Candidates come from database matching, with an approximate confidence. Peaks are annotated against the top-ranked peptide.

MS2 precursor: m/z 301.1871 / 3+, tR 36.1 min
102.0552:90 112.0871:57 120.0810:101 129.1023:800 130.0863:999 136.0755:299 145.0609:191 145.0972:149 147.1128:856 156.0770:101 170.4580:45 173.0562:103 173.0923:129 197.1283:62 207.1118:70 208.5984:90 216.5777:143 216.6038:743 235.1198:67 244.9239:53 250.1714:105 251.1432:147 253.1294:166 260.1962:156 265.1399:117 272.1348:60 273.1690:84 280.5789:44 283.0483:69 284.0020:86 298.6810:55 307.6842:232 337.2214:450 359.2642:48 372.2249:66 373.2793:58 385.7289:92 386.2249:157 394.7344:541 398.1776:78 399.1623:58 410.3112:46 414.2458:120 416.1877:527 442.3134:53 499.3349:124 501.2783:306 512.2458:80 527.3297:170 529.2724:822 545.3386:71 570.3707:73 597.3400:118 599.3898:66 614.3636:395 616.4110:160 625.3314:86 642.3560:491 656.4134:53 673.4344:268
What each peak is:
147.1128,y1 +K
260.1962,y2 +I
373.2793,y3 +L
616.4110,y5 +SR
673.4344,y6 +G
337.2214,y6^2
394.7344,y7^2 +D
529.2724,b5
265.1399,b5^2
642.3560,b6 +L
129.1023,y1-H2O
130.0863,y1-NH3
599.3898,y5-NH3
656.4134,y6-NH3
385.7289,y7-H2O^2
386.2249,y7-NH3^2
512.2458,b5-NH3
625.3314,b6-NH3
501.2783,a5
614.3636,a6
145.0609,int GS
173.0562,int DG
414.2458,int GSRL
416.1877,int DGSR
112.0871,imm. R-NH3
Match: LDGSRLIK
Conf.: likely
Other possibilities: REKDLLK [unlikely]
More than one sequence is compatible with the scan.

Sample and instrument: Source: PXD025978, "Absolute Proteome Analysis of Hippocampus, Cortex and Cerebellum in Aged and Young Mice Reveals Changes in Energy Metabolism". The biological material was derived from Mus musculus. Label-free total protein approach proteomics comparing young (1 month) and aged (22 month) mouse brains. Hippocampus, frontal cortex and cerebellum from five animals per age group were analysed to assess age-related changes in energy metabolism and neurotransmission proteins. Experimental condition: strain: C57BL/10J; extract: SDS lysate, MED FASP LysC and trypsin digest. Digest: trypsin. The mass spectrometer used was Q Exactive HF, with HCD as the fragmentation method.